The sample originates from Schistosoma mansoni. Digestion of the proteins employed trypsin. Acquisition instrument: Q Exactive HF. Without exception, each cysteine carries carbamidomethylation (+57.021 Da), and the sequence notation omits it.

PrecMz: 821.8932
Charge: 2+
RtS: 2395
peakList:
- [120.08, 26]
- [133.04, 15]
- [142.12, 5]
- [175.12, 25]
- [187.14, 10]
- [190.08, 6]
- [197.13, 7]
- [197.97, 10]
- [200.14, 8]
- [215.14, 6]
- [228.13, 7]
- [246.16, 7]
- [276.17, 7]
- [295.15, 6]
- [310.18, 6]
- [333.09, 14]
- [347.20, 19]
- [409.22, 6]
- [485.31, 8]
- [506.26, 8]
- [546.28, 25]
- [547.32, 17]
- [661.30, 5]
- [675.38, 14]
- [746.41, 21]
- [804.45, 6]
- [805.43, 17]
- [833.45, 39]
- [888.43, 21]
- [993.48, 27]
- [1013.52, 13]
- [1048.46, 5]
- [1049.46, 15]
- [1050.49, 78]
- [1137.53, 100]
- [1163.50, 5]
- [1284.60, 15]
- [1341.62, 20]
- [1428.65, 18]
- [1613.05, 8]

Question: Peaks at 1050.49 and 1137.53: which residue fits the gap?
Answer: The two peaks differ by 87.04; this matches serine (S), residue mass 87.03.

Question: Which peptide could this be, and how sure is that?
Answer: LTSGFSGCSAQSIATR (prob. 0.99)

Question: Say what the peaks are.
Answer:
120.08 imm. F
133.04 imm. C(cam)
175.12 y1
187.14 a2
197.13 b2-H2O
215.14 b2
276.17 y2
347.20 y3
506.26 b5
547.32 y5
675.38 y6
746.41 y7
833.45 y8
993.48 y9
1050.49 y10
1137.53 y11
1284.60 y12
1341.62 y13
1428.65 y14

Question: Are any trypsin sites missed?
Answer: None present.

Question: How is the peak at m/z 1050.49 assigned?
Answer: Peak m/z 1050.49 -> y10: the last 10 residues (GCSAQSIATR), charge 1+.

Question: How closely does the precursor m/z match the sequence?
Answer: theoretical_mz=821.8963; error=-3.8 ppm.